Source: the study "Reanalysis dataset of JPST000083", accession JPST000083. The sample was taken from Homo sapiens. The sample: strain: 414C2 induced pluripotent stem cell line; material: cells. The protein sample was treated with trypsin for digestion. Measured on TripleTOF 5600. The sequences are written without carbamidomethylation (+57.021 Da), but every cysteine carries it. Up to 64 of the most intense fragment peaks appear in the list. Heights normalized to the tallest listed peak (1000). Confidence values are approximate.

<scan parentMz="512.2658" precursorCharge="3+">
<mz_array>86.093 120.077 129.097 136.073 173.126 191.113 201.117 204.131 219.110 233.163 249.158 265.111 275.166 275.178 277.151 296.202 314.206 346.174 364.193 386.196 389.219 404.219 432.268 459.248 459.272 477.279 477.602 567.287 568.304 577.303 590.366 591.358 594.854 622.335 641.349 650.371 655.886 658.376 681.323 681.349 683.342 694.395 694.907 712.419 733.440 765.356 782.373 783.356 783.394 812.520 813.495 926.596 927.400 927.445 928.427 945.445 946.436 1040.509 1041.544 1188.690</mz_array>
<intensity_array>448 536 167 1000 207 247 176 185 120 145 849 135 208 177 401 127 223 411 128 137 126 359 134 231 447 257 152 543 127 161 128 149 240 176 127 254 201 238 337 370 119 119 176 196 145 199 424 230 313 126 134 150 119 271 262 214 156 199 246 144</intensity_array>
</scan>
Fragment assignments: y2+ +GK 204.131, y3+ +A 275.166, y4+ +E 404.219, y5+ +Y 567.287, y6+ +N 681.323, y7+ +T 782.373, y8+ +Y 945.445, b2+ +YI 277.151, b3+ +S 364.193, b4+ +L 477.279, b5+ +I 590.366, y4-H2O+ 386.196, y7-NH3+ 765.356, y8-H2O+ 927.445, y8-NH3+ 928.427, y9-H2O+ 1040.509, y10-H2O++ 577.303, b3-H2O+ 346.174, b4-H2O+ 459.272, a2+ 249.158, Imm-Y 136.073
Candidates, best first:
  YISLIYTNYEAGK (0.99)
Formula: C72H107N15O22
Theoretical neutral mass: 1533.7715 Da
Intensity explained: 48%
Protein match: Glutathione S-transferase P (GSTP1, P09211)
Protein's organism: Homo sapiens
Order not fixed by the main ion series: Y1-I2, G12-K13